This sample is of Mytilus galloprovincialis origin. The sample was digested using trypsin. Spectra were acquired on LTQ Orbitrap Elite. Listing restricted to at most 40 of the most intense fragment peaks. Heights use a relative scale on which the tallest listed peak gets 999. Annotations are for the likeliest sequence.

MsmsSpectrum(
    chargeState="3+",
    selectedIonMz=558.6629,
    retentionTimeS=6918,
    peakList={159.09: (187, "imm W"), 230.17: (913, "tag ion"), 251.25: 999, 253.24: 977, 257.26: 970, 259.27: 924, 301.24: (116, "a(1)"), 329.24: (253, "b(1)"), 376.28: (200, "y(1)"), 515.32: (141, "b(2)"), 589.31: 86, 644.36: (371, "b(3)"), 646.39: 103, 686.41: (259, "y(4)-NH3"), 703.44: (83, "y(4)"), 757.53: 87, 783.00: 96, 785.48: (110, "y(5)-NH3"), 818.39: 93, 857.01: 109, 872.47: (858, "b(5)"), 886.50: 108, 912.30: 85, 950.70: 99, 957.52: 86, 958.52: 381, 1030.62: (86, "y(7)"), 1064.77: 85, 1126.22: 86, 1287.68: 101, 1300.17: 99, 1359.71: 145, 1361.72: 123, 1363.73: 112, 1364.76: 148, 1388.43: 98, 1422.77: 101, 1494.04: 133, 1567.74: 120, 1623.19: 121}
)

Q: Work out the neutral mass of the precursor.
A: The value is 1672.967 Da, the product of (m/z − 1.00728) and 3.

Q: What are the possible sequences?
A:
1. (tmt)-VWELDVGNRK(tmt) (0.99)

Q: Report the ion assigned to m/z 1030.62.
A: m/z 1030.62 is assigned as y(7), that is, the last 7 residues (LDVGNRK), charge 1+.